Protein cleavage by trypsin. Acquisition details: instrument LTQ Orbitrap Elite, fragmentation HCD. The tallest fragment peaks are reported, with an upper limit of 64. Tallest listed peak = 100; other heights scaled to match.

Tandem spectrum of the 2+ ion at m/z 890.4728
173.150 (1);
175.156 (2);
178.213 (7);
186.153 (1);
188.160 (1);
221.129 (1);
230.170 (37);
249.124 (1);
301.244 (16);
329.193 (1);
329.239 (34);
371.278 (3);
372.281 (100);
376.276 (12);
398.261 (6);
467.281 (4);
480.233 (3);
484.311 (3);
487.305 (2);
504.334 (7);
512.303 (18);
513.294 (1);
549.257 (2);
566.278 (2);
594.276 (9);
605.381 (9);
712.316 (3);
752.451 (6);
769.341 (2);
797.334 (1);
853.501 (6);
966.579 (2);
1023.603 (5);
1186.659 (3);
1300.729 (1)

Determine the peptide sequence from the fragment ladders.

Precursor at m/z 890.4728 and 2+, hence neutral mass 1778.931 Da.

The y series is read from the C-terminus and starts from water plus a proton (19.018):
y1 376.276: +357.258 = K(+229.16)
y2 504.334: +128.058 = Q
y3 605.381: +101.047 = T
y4 752.451: +147.070 = F
y5 853.501: +101.050 = T
y6 966.579: +113.078 = L/I
y7 1023.603: +57.024 = G
y8 1186.659: +163.056 = Y
Final y -> MH+: 593.28 = an open gap

Beginning at a proton (1.007), read the b ions from the N-terminus:
b1 329.239: +328.232 = V with the terminal +229.16
b2 480.233: +150.994 = C(+47.98)
b3 594.276: +114.043 = N

The sequence assigned to this spectrum is (tmt)-VC(triox)NYGLTFTQK(tmt), and its computed mass is 1778.928 Da. Note that the steps do not separate L from I.

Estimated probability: 0.90
Assignments: 221.129 (internal TF-CO) | 230.170 (whole tag) | 249.124 (internal TF) | 301.244 (a(1)) | 329.239 (b(1)) | 376.276 (y(1)) | 480.233 (b(2)) | 487.305 (y(2)-NH3) | 504.334 (y(2)) | 512.303 (y(7)²⁺) | 566.278 (a(3)) | 594.276 (b(3)) | 605.381 (y(3)) | 752.451 (y(4)) | 797.334 (b(5)-NH3) | 853.501 (y(5)) | 966.579 (y(6)) | 1023.603 (y(7)) | 1186.659 (y(8))